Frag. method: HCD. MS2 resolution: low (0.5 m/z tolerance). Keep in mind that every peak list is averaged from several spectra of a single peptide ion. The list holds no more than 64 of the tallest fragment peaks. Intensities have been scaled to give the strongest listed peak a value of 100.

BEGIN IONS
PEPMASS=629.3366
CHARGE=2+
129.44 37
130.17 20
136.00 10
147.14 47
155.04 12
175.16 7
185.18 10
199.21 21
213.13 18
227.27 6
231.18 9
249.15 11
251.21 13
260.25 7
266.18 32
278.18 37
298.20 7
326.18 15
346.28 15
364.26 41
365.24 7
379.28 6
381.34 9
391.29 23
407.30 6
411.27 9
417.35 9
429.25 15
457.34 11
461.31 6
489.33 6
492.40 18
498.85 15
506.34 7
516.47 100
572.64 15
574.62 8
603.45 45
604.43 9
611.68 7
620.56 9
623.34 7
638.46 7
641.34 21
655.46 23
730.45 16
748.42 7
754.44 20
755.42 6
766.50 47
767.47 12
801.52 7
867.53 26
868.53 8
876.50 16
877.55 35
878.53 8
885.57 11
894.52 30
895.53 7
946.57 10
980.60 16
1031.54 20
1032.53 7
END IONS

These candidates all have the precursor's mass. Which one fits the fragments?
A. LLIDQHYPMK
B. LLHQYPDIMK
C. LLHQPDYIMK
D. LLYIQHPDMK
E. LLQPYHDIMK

Option B, LLHQYPDIMK. Count the b and y ions that match: 7 for A, 16 for B, 13 for C, 9 for D and 10 for E.

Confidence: 0.99
Peak labels:
130.17: y1-NH3
147.14: y1
199.21: a2
227.27: b2
260.25: y2-H2O
278.18: y2
346.28: b3-H2O
364.26: b3
365.24: b3 iso1
391.29: y3
489.33: y4-NH3
492.40: b4
506.34: y4
516.47: y8^2
603.45: y5
604.43: y5 iso1
620.56: precursor-H2O^2
638.46: b5-NH3
655.46: b5
748.42: y6-H2O
766.50: y6
767.47: y6 iso1
867.53: b7
868.53: b7 iso1
876.50: y7-H2O
894.52: y7
895.53: y7 iso1
980.60: b8
1031.54: y8
1032.53: y8 iso1